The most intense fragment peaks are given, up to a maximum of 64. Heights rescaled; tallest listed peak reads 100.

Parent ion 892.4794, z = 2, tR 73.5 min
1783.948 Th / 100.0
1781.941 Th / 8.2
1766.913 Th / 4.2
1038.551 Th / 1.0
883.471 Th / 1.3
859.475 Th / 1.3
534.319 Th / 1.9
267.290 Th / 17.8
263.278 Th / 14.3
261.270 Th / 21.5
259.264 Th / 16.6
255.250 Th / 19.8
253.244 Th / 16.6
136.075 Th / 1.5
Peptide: [+304.2071]-QTPDLNEC[+57.0215]AK[+304.2071]
ID confidence: 85%
Next best: none
Calculated mass: 1782.9431 Da
Precursor mass error: +0.6 ppm
Explained intensity: 47%
Bonds covered: 3 of 9
Precursor neutral mass: 1782.944 Da
Annotated peaks: precursor 1783.948 | b2 534.319 | precursor-H2O 2+ 883.471 | b5 859.475 | y6 1038.551

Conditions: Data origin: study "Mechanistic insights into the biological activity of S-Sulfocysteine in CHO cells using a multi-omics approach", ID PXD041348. The specimen is from Cricetulus griseus. Cell pellets lysed in RIPA, reduced/alkylated, on-bead trypsin digestion (KingFisher), TMTpro 16plex labeling, mixed, high-pH reversed-phase fractionation; nanoLC on Aurora C18 column with timsTOF Pro in DDA-PASEF positive mode. Conditions of this sample: run type: fraction series; strain: CHO-K1 GS; material: cells; extract: tryptic peptides, high pH reversed-phase fraction; fraction: fraction 2. The peptides result from digestion with trypsin. Recorded on timsTOF Pro.